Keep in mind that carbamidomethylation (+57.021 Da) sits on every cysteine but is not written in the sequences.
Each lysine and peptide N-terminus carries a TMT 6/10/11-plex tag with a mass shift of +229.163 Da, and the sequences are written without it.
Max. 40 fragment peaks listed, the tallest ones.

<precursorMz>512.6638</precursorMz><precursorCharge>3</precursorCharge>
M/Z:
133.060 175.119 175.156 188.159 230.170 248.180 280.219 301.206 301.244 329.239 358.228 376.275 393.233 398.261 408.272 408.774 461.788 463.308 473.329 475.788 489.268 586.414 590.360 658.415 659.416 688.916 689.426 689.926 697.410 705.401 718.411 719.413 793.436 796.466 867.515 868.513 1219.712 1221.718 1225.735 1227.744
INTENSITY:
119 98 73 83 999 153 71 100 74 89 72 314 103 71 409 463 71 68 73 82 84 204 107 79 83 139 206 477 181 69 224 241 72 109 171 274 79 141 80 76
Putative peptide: AYKEPLK, 0.90
PTMs: only the fixed ones
Elemental formula: C64[13C]12H125N12[15N]3O17
Theoretical neutral mass: 1534.9691 Da
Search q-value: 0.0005
Source protein: Vacuolar protein sorting-associated protein 72 homolog (VPS72, Q15906)
Position in protein: 88-94
Protein's organism: Homo sapiens
Measured neutral mass: 1534.970 Da
Residues whose order the peaks leave open: Y2-K3, P5-L6
Assignments: y1 = 376.275; y3 = 586.414; y4++ = 358.228; b1 = 301.206; b4++ = 475.788; whole tag = 230.170

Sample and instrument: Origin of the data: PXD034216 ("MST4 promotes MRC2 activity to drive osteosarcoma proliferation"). The analysed material came from Homo sapiens. Proteins were cut into peptides with trypsin. Spectra were recorded on Orbitrap Fusion using HCD fragmentation.